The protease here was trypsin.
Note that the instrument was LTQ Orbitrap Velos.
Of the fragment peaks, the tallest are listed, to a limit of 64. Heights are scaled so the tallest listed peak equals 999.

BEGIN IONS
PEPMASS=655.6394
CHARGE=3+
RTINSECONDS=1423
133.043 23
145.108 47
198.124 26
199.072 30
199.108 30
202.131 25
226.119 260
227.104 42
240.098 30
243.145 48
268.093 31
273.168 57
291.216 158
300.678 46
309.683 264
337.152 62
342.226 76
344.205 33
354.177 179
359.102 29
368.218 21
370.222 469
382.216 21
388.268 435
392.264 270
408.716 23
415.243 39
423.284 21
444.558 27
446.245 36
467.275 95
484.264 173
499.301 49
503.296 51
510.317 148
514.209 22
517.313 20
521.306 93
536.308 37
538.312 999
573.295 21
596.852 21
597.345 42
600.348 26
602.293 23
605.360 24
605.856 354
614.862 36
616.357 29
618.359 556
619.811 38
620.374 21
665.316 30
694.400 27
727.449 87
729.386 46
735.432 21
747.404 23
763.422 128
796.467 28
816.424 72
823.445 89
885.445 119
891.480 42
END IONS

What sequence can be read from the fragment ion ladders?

Precursor m/z = 655.6394, charge = 3+, neutral mass = 1963.896 Da.

The y-ion series, read from the C-terminus, with a start of 19.018 (water plus a proton):
y1 291.216: +272.198 = K(+144.10)
y2 392.264: +101.048 = T
y3 521.306: +129.042 = E
y4 618.359: +97.053 = P
y5 747.404: +129.045 = E
Going from the last y ion to the whole peptide (MH+): 1217.50 = residues left unassigned

For the b series, read from the N-terminus and start from a proton (1.007):
b1 202.131: +201.124 = G with the terminal +144.10
b3 370.222: +168.091 = a gap that could be A + P
b4 467.275: +97.053 = P
b5 538.312: +71.037 = A
b7 763.422: +225.110 = a gap that could be P + Q
b8 891.480: +128.058 = Q

The complement of y 747.404 lies 327.03 from b 891.480: residues left unassigned

Reading, N- to C-terminus: (+144.10)-G[168.091]PA[225.110]Q[327.03]EPETK(+144.10) (unresolved stretches are given as masses).

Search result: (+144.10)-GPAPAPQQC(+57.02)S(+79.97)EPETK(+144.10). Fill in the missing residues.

PA weighs 168.090, for the gap of 168.091.
PQ weighs 225.111, for the gap of 225.110.
C(+57.02)S(+79.97) weighs 327.029, for the gap of 327.03.
Total: 1963.895 Da calculated, 1963.896 Da from the precursor.

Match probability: 99%
Fragment ions: 291.216: y1 | 392.264: y2 | 521.306: y3 | 618.359: y4 | 309.683: y4++ | 747.404: y5 | 202.131: b1 | 370.222: b3 | 467.275: b4 | 538.312: b5 | 763.422: b7 | 891.480: b8 | 503.296: y3-H2O | 600.348: y4-H2O | 300.678: y4-H2O++ | 729.386: y5-H2O | 816.424: y6-H3PO4 | 408.716: y6-H3PO4++ | 665.316: y10-H3PO4++ | 342.226: a3 | 510.317: a5 | 735.432: a7 | 198.124: internal PQ-CO | 199.108: internal EP-CO | 226.119: internal PQ | 227.104: internal EP | 354.177: internal PQQ | 514.209: internal PQQC(+57.02) | 133.043: immonium C(cam) | 145.108: intact tag